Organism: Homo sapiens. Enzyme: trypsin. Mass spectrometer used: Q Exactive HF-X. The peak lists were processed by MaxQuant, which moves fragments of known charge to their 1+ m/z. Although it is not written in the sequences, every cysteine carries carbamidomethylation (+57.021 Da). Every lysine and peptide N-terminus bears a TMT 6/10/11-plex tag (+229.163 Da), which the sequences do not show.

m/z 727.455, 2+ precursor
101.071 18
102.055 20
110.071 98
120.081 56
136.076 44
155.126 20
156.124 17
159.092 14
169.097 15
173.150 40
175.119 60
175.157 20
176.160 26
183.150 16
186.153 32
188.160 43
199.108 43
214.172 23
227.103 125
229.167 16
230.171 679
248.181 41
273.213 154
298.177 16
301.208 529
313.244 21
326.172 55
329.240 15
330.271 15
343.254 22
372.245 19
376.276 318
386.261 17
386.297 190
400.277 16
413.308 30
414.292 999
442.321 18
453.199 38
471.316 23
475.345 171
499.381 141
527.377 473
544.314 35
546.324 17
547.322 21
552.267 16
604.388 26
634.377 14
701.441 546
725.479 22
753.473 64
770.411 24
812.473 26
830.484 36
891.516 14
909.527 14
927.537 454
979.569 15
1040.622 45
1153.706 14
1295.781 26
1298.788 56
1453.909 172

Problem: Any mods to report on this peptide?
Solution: Negative.

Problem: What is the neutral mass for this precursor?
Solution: 1452.895 Da, where the mass equals 2 times (m/z − 1.00728).

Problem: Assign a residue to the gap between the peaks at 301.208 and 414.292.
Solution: The interval measures 113.084 and matches leucine or isoleucine (L/I), residue mass 113.084.

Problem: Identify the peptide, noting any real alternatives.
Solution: ALIPEPEVK
Estimated confidence: confident, 99%

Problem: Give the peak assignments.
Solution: 102.055 (Imm-E), 199.108 (internal PE-CO), 227.103 (internal PE), 230.171 (cleaved tag), 273.213 (a1), 301.208 (b1), 326.172 (internal PEV), 376.276 (y1), 386.297 (a2), 414.292 (b2), 453.199 (internal PEPE), 475.345 (y2), 499.381 (a3), 527.377 (b3), 552.267 (internal PEPEV), 604.388 (y3), 701.441 (y4), 725.479 (a5), 753.473 (b5), 812.473 (y5-H2O), 830.484 (y5), 909.527 (y6-H2O), 927.537 (y6), 979.569 (b7), 1040.622 (y7), 1153.706 (y8), 1453.909 (p)

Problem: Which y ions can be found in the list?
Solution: y1, y2, y3, y4, y5, y6, y7 and y8.